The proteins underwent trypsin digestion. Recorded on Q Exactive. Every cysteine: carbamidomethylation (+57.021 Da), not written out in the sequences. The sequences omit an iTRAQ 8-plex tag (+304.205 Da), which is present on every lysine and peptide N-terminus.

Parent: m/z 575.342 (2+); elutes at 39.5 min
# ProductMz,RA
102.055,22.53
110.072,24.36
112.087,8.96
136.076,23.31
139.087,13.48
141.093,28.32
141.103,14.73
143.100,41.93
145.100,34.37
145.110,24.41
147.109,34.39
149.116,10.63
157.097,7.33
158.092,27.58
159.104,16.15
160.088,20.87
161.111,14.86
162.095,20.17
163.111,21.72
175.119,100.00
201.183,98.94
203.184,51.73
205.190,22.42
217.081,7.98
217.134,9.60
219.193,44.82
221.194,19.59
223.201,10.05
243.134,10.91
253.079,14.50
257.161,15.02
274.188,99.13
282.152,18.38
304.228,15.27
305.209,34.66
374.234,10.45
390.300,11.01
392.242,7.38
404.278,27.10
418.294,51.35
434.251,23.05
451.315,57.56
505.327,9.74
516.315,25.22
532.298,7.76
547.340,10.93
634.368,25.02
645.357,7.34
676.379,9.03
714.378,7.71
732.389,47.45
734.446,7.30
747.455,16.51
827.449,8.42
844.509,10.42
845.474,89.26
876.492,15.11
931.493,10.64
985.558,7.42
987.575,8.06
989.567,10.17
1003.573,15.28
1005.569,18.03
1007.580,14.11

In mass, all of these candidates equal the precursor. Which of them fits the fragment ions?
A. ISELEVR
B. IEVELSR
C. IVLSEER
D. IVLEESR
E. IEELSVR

A: ISELEVR. Matched fragment ions of the b and y series: 10 for A, 4 for B, 3 for C, 3 for D and 7 for E.

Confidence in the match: confident, 99%
Fragment ions:
102.055,immonium E
112.087,immonium R-NH3
158.092,y1-NH3
175.119,y1
257.161,y2-NH3
274.188,y2
390.300,a1
418.294,b1
505.327,b2
516.315,y4
634.368,b3
645.357,y5
714.378,y6-H2O
732.389,y6
747.455,b4
876.492,b5